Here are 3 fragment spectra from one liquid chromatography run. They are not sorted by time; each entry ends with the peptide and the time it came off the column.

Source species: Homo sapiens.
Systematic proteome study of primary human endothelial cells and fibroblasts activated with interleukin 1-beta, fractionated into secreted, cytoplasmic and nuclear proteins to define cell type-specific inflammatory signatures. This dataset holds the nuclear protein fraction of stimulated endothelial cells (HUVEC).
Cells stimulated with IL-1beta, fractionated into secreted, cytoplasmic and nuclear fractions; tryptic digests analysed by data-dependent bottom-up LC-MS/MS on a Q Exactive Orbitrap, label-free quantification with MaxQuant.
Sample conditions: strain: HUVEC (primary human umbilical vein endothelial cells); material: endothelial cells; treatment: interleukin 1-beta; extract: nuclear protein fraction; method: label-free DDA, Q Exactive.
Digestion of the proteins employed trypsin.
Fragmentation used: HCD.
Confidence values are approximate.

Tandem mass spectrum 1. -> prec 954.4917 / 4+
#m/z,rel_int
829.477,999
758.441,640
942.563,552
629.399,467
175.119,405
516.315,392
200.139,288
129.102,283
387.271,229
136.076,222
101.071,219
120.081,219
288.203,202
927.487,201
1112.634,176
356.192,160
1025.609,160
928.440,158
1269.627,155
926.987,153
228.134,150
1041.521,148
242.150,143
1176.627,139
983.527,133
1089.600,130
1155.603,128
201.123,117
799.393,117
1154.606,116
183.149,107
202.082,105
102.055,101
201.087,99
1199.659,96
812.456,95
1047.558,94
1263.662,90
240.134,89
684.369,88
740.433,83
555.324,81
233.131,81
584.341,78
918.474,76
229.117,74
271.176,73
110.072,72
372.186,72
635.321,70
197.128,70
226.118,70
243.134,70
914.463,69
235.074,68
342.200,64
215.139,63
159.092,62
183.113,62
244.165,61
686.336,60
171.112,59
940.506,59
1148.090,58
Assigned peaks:
- Imm-Q, 101.071
- Imm-E, 102.055
- y1, 175.119
- a2, 200.139
- internal AE, 201.087
- internal LD-CO, 201.123
- internal SN, 202.082
- internal EL-CO, 215.139
- b2, 228.134
- internal LD, 229.117
- internal SM(ox), 235.074
- internal LQ, 242.150
- internal EL, 243.134
- y2-NH3, 271.176
- y2, 288.203
- internal LLD, 342.200
- b3, 356.192
- internal QDK, 372.186
- y3, 387.271
- y4, 516.315
- b5, 555.324
- y5, 629.399
- b11²⁺, 635.321
- b6, 684.369
- y6-H2O, 740.433
- y6, 758.441
- b7, 799.393
- y7-NH3, 812.456
- y7, 829.477
- b16-NH3²⁺, 918.474
- b16²⁺, 926.987
- b16²⁺ M+1, 927.487
- b8, 928.440
- y8, 942.563
- b17²⁺, 983.527
- b9, 1041.521
- b18²⁺, 1047.558
- y9, 1089.600
- y10-CH4SO, 1112.634
- b10, 1154.606
- b10 M+1, 1155.603
- y10, 1176.627
- y11-CH4SO, 1199.659
- y11, 1263.662
- b11, 1269.627
Match: NLQKAEDELLDLQDKVIQAEGSNSSM(ox)LAEIEVLR
Probability correct: 99%
Retention time: 223.4 min

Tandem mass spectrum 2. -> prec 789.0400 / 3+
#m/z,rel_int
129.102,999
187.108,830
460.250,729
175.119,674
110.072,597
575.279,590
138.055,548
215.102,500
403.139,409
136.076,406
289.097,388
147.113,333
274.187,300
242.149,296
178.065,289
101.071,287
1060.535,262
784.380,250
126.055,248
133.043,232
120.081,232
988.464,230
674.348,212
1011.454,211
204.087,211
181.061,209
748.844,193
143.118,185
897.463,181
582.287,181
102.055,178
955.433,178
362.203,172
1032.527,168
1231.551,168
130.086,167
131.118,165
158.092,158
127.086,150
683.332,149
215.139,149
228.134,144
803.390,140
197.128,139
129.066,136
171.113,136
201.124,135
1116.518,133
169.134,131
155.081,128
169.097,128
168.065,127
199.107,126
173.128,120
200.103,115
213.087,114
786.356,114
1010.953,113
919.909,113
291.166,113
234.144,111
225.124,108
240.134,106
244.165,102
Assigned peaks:
- Imm-Q, 101.071
- Imm-E, 102.055
- Imm-H, 110.072
- y1-NH3, 158.092
- y1, 175.119
- a2, 187.108
- b2, 215.102
- y2, 274.187
- y4, 460.250
- y5, 575.279
- y6, 674.348
- y13²⁺, 748.844
- y7-NH3, 786.356
- y7, 803.390
- y17²⁺, 919.909
- y18²⁺, 955.433
- y9, 988.464
- y19-NH3²⁺, 1010.953
- y19-NH3²⁺ M+1, 1011.454
- y10, 1116.518
- y11, 1231.551
Match: DVLQAAAAEHQDQGQEVN(deam)GEVR
Probability correct: 99%
Retention time: 62.5 min

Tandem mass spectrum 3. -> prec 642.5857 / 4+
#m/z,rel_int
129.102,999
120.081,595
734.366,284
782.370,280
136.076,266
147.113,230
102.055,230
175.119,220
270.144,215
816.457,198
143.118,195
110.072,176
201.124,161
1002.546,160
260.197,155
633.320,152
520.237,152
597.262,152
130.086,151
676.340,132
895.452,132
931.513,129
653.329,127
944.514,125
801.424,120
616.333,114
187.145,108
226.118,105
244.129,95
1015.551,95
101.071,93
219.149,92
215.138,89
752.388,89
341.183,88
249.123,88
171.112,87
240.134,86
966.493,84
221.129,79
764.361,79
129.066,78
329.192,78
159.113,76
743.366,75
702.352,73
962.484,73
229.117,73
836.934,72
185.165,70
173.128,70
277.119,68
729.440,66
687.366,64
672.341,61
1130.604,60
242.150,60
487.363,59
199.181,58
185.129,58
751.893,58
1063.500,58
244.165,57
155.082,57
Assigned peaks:
- Imm-Q, 101.071
- Imm-E, 102.055
- Imm-F, 120.081
- y1-H2O, 129.102
- y1-NH3, 130.086
- y1, 147.113
- y2, 260.197
- y4, 487.363
- b5, 653.329
- y12²⁺, 687.366
- y13²⁺, 751.893
- y13²⁺ M+1, 752.388
- b6-H2O, 764.361
- b6, 782.370
- y14²⁺, 801.424
- y15²⁺, 836.934
- b7, 895.452
- y8, 931.513
- b8, 966.493
- y9, 1002.546
- y10, 1130.604
Match: KTFFEELAVEDKQAGEEEKVLK
Probability correct: 99%
Retention time: 114.3 min